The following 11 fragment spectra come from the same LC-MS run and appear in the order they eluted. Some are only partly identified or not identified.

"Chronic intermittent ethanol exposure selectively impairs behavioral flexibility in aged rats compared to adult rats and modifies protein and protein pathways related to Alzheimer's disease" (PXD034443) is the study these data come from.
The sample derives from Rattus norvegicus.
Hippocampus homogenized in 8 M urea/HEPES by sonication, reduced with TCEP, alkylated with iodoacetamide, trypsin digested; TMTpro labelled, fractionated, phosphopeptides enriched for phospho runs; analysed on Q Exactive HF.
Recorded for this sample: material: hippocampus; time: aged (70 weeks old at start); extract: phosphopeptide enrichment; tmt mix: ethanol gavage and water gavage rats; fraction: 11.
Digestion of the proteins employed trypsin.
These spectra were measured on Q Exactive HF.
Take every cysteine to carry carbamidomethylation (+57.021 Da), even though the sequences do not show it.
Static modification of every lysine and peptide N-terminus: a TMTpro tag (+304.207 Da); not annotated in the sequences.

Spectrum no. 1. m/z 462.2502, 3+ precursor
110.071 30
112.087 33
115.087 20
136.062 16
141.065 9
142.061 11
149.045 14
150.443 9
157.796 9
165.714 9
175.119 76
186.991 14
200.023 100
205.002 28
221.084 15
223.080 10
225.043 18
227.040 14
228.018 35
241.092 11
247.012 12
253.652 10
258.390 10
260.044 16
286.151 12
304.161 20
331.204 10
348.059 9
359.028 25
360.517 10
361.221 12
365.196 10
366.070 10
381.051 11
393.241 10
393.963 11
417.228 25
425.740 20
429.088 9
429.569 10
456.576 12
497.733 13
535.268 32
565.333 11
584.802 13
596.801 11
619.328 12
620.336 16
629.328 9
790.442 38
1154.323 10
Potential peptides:
* DDERPHRR - medium
Measured neutral mass: 1383.729 Da
Marked peaks:
mz,ion
175.119,y1
112.087,immonium R-NH3
535.268,b2
110.071,immonium H
417.228,y6-NH3^2
425.740,y6^2
361.221,y5^2
456.576,parent-NH3^3
565.333,y4

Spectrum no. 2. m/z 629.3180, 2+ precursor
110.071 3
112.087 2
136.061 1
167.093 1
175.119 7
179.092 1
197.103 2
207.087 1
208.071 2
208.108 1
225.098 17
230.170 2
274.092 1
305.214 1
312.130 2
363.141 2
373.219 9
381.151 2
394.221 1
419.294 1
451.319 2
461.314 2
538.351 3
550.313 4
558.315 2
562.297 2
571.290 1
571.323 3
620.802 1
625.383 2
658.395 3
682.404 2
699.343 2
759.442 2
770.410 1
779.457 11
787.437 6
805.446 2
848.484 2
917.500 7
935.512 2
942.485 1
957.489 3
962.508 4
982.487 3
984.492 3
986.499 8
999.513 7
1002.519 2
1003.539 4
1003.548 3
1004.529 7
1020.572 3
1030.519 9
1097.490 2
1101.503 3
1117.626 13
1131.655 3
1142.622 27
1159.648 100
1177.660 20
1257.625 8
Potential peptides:
* RQS[Phospho]EPTR - fairly high
Monoisotopic mass: 1256.6199 Da
Bond coverage: 4 of 6
Protein: Pleckstrin homology and RhoGEF domain containing G3 (Plekhg3, A0ABK0LLV4)
Location: 525-531
Measured neutral mass: 1256.621 Da
Marked peaks:
mz,ion
373.219,y3
1257.625,parent
175.119,y1
787.437,b4-H3PO4
658.395,b3-H3PO4
982.487,b5
112.087,immonium R-NH3
699.343,y6-H3PO4
461.314,b1
305.214,intact tag
394.221,b4-H3PO4^2
620.802,parent-NH3^2
571.290,y5-H3PO4

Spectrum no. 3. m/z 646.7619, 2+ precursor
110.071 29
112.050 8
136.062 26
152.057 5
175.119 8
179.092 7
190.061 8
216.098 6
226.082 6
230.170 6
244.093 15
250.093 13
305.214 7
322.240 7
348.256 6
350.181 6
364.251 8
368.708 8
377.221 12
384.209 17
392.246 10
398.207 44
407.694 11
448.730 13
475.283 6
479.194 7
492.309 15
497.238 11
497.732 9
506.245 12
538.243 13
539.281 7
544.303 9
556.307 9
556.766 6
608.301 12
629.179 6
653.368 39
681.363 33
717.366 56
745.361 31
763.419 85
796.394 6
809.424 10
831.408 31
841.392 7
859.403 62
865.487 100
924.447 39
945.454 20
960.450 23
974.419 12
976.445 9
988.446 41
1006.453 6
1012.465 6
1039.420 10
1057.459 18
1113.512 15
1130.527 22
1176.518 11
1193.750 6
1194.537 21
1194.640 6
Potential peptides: no reliable match
Measured neutral mass: 1291.509 Da

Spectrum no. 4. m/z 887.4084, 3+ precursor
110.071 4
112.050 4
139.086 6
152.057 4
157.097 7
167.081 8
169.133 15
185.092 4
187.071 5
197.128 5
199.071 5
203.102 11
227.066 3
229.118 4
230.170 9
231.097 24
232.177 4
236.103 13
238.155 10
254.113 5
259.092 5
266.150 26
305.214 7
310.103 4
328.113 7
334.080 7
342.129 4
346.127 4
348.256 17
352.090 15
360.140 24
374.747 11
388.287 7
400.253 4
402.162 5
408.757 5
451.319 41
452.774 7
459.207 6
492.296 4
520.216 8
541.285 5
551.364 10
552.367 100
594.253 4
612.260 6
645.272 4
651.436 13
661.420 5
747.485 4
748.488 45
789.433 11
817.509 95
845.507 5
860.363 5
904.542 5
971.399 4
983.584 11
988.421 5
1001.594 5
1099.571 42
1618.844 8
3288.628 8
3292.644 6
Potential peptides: not identified
Measured neutral mass: 2659.203 Da

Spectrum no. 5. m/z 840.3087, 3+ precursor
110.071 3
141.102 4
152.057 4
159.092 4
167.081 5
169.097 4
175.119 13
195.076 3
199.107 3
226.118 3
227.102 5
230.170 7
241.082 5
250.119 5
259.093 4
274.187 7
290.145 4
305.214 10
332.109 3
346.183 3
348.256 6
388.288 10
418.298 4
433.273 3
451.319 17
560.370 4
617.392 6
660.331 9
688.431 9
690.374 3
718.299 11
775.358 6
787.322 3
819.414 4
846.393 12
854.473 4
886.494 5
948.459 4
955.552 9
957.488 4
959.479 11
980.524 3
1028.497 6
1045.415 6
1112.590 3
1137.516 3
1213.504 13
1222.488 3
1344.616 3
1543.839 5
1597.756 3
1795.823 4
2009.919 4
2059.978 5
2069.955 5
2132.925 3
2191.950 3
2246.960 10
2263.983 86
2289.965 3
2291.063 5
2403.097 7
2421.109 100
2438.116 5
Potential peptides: no confident match
Measured neutral mass: 2517.904 Da

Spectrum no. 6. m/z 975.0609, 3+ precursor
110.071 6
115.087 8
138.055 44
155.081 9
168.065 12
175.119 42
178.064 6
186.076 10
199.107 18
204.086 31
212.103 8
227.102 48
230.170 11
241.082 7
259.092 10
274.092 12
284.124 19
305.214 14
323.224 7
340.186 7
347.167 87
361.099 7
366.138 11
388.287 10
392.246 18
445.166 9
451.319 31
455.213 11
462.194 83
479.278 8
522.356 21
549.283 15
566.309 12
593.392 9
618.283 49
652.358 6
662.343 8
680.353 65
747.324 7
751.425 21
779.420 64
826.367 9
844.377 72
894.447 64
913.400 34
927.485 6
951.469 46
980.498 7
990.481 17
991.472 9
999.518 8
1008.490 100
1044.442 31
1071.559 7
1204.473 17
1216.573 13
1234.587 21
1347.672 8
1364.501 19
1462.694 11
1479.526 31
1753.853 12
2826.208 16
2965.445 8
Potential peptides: no confident match
Measured neutral mass: 2922.161 Da

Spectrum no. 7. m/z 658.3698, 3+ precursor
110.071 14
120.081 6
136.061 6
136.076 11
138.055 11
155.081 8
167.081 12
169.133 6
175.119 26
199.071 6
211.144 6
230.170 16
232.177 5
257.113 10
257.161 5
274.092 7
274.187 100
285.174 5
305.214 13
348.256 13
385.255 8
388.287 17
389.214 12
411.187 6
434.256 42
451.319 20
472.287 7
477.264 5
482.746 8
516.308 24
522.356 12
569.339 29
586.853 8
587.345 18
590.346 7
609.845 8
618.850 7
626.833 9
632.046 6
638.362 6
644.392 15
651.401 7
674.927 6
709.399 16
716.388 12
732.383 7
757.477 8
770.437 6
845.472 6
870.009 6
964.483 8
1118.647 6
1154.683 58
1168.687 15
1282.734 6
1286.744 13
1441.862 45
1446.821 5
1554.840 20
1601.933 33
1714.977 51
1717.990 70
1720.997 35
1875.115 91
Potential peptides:
* EPLIIS[Phospho]KDDVR - fairly high
Monoisotopic mass: 1972.0891 Da
Bond coverage: 6 of 10
Protein: Cadherin 9 (Cdh9, A0ABK0LDS0)
Location: 661-671
Measured neutral mass: 1972.088 Da
Marked peaks:
mz,ion
274.187,y2
1441.862,y10-H3PO4
434.256,b1
1601.933,b9-H3PO4
175.119,y1
644.392,b3
305.214,intact tag
389.214,y3
757.477,b4
1118.647,y7-H3PO4
257.161,y2-NH3

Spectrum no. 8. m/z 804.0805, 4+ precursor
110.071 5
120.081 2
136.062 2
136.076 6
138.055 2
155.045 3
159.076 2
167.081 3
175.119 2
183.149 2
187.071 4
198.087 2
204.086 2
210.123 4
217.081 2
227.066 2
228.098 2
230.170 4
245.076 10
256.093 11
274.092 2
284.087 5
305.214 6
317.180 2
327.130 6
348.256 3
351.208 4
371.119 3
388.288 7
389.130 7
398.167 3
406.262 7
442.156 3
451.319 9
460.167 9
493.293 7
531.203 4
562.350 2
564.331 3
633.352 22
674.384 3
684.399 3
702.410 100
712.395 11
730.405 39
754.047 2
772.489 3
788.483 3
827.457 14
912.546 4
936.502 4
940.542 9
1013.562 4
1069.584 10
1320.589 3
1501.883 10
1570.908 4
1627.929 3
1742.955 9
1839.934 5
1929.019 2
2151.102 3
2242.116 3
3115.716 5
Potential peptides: unassigned
Measured neutral mass: 3212.293 Da

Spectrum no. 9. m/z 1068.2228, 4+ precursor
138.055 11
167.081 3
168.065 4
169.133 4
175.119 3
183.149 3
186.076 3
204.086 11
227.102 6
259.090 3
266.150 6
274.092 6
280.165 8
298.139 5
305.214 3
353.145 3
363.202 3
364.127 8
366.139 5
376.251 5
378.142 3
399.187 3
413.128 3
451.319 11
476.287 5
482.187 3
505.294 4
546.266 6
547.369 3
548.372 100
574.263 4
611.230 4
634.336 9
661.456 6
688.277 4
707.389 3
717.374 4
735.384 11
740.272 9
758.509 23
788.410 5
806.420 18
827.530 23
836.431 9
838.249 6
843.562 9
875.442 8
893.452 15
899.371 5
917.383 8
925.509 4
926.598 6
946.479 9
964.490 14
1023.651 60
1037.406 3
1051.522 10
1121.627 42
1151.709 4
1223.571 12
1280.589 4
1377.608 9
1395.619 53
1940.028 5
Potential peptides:
* AEETASASGDGDPS[Phospho]GEEEEPEATSSDTGAPVS[Phospho]PLPK - medium
* AEETASASGDGDPSGEEEEPEATSS[Phospho]DTGAPVS[Phospho]PLPK - very low
* AEETASASGDGDPSGEEEEPEATS[Phospho]SDTGAPVS[Phospho]PLPK - very low
* AEETASASGDGDPSGEEEEPEAT[Phospho]SSDTGAPVS[Phospho]PLPK - very low
Measured neutral mass: 4268.862 Da
Marked peaks (best match):
mz,ion
548.372,y2
1023.651,y7-H3PO4
1395.619,b12
1121.627,y7
758.509,y4
827.530,y5-H3PO4
806.420,b5
893.452,b6
964.490,b7
1223.571,b10
735.384,b4
451.319,y1
1051.522,b8
1377.608,b12-H2O
634.336,b3
946.479,b7-H2O
875.442,b6-H2O
364.127,internal PVS[Phospho]
926.598,y6-H3PO4
661.456,y3
227.102,internal EP
788.410,b5-H2O
298.139,internal PEA
1940.028,y17-H3PO4
376.251,b1
925.509,y5
505.294,b2
1280.589,b11
574.263,internal PVS[Phospho]PL
717.374,b4-H2O
1151.709,y9-H3PO4
399.187,internal PEAT
378.142,internal S[Phospho]PL
259.090,internal EE
707.389,a4
305.214,intact tag

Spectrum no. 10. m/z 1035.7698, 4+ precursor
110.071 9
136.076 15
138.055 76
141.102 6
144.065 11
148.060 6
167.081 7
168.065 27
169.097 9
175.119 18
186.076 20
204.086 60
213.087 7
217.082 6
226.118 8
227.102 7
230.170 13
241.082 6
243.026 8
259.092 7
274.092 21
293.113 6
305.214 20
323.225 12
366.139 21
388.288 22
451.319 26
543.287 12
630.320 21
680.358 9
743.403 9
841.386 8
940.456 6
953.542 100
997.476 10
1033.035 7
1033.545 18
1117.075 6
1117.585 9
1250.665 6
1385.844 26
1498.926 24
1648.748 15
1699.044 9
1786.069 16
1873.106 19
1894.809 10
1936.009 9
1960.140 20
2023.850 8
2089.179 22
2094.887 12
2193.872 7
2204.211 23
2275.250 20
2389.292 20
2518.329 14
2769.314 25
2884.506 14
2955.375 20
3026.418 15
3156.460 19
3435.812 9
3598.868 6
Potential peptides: none found
Measured neutral mass: 4139.050 Da

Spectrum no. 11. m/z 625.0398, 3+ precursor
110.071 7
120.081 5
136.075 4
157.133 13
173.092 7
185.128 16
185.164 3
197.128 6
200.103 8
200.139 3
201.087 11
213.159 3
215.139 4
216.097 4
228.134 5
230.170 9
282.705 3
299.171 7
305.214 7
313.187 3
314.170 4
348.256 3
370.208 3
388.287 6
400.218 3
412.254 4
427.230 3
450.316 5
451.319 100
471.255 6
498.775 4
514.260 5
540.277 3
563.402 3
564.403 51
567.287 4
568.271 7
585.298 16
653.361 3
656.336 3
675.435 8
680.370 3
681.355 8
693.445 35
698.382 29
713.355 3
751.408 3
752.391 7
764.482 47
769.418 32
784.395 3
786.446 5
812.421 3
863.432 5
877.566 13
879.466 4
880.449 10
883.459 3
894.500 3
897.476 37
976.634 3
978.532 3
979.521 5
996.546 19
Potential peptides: none found
Measured neutral mass: 1872.098 Da